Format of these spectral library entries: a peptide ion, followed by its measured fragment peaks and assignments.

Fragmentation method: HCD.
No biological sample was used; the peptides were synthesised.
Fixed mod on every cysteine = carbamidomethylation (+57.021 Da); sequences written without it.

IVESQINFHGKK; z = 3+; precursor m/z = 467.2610
[
185.165 = 100.0 <a2>
585.307 = 41.5 <y10-H2O++>
730.400 = 33.7 <y6>
529.791 = 33.2 <y9++>
594.312 = 32.3 <y10++>
213.160 = 28.4 <b2>
327.130 = 24.1 <ESQ-H2O internal>
843.484 = 22.4 <y7>
332.229 = 20.9 <y3>
469.291 = 17.9 <y4>
643.847 = 17.7 <y11++>
216.098 = 17.0 <SQ internal>
477.764 = 15.6 <y8-NH3++>
201.123 = 15.4 <VE-CO internal>
309.119 = 14.9
229.118 = 14.3 <VE internal>
576.797 = 13.8
147.113 = 13.5 <y1>
616.357 = 13.1 <y5>
129.102 = 10.4 <y1-H2O>
1058.575 = 10.3 <y9>
345.141 = 8.9 <ESQ internal>
477.270 = 7.7
576.302 = 7.6
199.071 = 6.9 <ES-H2O internal>
189.087 = 6.7 <ES-CO internal>
323.183 = 6.5 <HGK internal>
130.086 = 6.5 <y1-NH3>
486.276 = 5.5 <y8++>
713.376 = 5.2 <y6-NH3>
521.281 = 5.1 <y9-NH3++>
584.295 = 5.1
217.081 = 5.0 <ES internal>
520.786 = 4.8 <y9-H2O++>
275.208 = 4.8 <y2>
971.544 = 4.4 <y8>
422.247 = 4.3 <y7++>
186.124 = 4.3 <GK internal>
512.267 = 4.1
171.077 = 4.1
503.266 = 4.1
412.219 = 3.9
697.378 = 3.8
399.177 = 3.8 <NFH internal>
440.215 = 3.6
110.072 = 3.4 <H immonium>
181.061 = 3.4
1041.525 = 3.3
634.842 = 3.2 <y11-H2O++>
567.791 = 3.2
954.519 = 3.1 <y8-NH3>
198.087 = 2.7 <SQ-H2O internal>
568.284 = 2.6
826.458 = 2.6 <y7-NH3>
197.128 = 2.4
717.416 = 2.4
451.279 = 2.3 <y4-H2O>
912.467 = 2.2
1023.508 = 2.2
285.134 = 2.2 <FH internal>
712.389 = 2.2
195.088 = 2.2 <HG internal>
626.335 = 2.2
365.704 = 2.1 <y6++>
456.199 = 2.1 <NFHG internal>
701.327 = 2.1
533.293 = 2.0
581.318 = 2.0
426.197 = 2.0
314.219 = 2.0 <y3-H2O>
329.181 = 2.0 <SQI internal>
458.226 = 1.9 <ESQI internal>
342.202 = 1.9 <b3>
444.209 = 1.8 <VESQ internal>
395.193 = 1.8
339.165 = 1.8
316.149 = 1.8 <VES internal>
825.468 = 1.8
129.066 = 1.7
381.167 = 1.6
955.501 = 1.6
625.836 = 1.6
856.393 = 1.5
126.055 = 1.5
554.256 = 1.5
838.384 = 1.5
913.456 = 1.5
715.389 = 1.4
567.280 = 1.4
557.292 = 1.3 <b5>
727.353 = 1.3
741.369 = 1.3
808.415 = 1.2
288.119 = 1.2
120.081 = 1.2 <F immonium>
602.305 = 1.1
1187.621 = 1.1 <y10>
228.134 = 1.1 <IN internal>
413.230 = 1.1
535.277 = 1.1
]
Match confidence: 0.99

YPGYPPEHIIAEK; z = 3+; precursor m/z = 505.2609
[
450.906 = 100.0 <y12+++>
517.287 = 65.6 <y9++>
675.856 = 26.6 <y12++>
136.076 = 19.1 <Y immonium>
627.330 = 15.3 <y11++>
233.128 = 7.9 <a2>
318.145 = 7.3 <b3>
261.123 = 6.2 <b2>
499.583 = 5.5 <parent-NH3+++>
1033.568 = 4.8 <y9>
471.211 = 4.6 <b8++>
481.208 = 4.4 <b4>
453.213 = 4.3 <a4>
460.276 = 4.0 <y4>
598.819 = 4.0 <y10++>
573.361 = 3.8 <y5>
936.515 = 3.8 <y8>
496.830 = 3.6
355.713 = 3.4 <y6++>
499.239 = 2.9
129.102 = 2.7 <y1-H2O>
147.113 = 2.7 <y1>
527.753 = 2.3 <b9++>
468.761 = 2.2 <y8++>
389.679 = 2.0
155.081 = 1.9 <PG internal>
193.097 = 1.8
710.420 = 1.7 <y6>
881.581 = 1.7
804.355 = 1.6 <b7>
496.337 = 1.5
347.193 = 1.5 <y3>
441.295 = 1.5
684.335 = 1.4 <b12++>
147.044 = 1.4
619.812 = 1.4 <b11++>
446.222 = 1.3
602.803 = 1.3
444.903 = 1.1
887.463 = 1.1
110.071 = 1.0 <H immonium>
130.086 = 1.0 <y1-NH3>
]
Match confidence: 0.99

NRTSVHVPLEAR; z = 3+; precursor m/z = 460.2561
[
585.335 = 100.0 <y5>
348.183 = 99.6 <b6++>
558.300 = 31.7 <b5>
555.255 = 30.0
293.171 = 25.3 <y5++>
397.717 = 21.9 <b7++>
695.358 = 20.3 <b6>
334.185 = 20.2 <HVP internal>
110.071 = 19.0 <H immonium>
604.790 = 15.6
481.738 = 10.7
523.257 = 10.0
794.424 = 9.2 <b7>
849.384 = 8.4
246.156 = 8.3 <y2>
684.405 = 7.8 <y6>
572.791 = 7.5
403.529 = 7.1
425.196 = 6.8
454.887 = 6.6
962.470 = 6.6
686.319 = 6.4
580.262 = 5.9
766.436 = 5.1 <a7>
383.718 = 4.8
488.282 = 4.4 <y4>
218.150 = 4.3
655.313 = 4.2
120.081 = 4.1
145.097 = 4.0
175.119 = 3.9 <y1>
173.092 = 3.9
660.302 = 3.4
375.198 = 3.4 <y3>
530.306 = 3.2 <a5>
173.128 = 3.1
382.196 = 3.0
191.118 = 2.9
439.557 = 2.8
567.308 = 2.8 <b10++>
247.111 = 2.7
233.132 = 2.6
166.086 = 2.6
129.102 = 2.4
342.707 = 2.4 <y6++>
548.266 = 2.3
437.211 = 2.3
514.743 = 2.1
411.237 = 2.1 <y7++>
254.152 = 2.1
183.149 = 2.0 <PL-CO internal>
623.316 = 1.8
419.207 = 1.8
382.704 = 1.8
183.112 = 1.7
454.576 = 1.7 <parent-NH3+++>
237.135 = 1.7 <VH internal>
340.188 = 1.6 <PLE internal>
147.112 = 1.6
628.306 = 1.5
136.076 = 1.5
261.127 = 1.4
358.143 = 1.4
211.144 = 1.4 <PL internal>
201.123 = 1.4
326.187 = 1.3
433.554 = 1.2
243.135 = 1.2 <LE internal>
441.909 = 1.2
646.309 = 1.2
571.288 = 1.1
564.266 = 1.1
230.084 = 1.1
360.195 = 1.1
667.363 = 1.1 <a6>
237.643 = 1.0
343.664 = 1.0
669.306 = 1.0
]
Match confidence: 0.99